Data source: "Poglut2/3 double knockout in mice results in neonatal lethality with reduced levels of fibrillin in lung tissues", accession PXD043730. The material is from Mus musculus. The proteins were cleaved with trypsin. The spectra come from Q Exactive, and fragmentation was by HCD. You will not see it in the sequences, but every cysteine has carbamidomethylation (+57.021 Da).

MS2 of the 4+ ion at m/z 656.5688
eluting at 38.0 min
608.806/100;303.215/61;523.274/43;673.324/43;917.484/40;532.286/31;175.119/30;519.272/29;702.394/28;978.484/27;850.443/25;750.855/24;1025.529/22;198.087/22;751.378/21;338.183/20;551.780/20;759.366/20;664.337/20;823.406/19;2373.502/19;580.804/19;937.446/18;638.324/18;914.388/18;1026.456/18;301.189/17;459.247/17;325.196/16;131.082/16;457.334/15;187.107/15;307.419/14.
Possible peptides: {"ASGIEGHVVQEGNEGGGGAGGTGLGGDKR": "probable"}
Monoisotopic mass: 2622.2382 Da
Matched intensity: 57%
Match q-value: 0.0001
Source protein: Coiled-coil domain-containing protein 80 (Ccdc80, Q8R2G6)
Measured neutral mass: 2622.246 Da
Order taken from the database: A1-V8, Q10-N13, G18-A19, G20-T22, G23-L24, G25-D27
Peak assignments:
* 608.806 = y15^2
* 303.215 = y2
* 523.274 = y12^2
* 673.324 = y16^2
* 917.484 = y10
* 532.286 = y5
* 175.119 = y1
* 702.394 = y7
* 850.443 = b9
* 198.087 = b3-18
* 751.378 = b8
* 551.780 = y13^2
* 459.247 = y10^2
* 131.082 = a2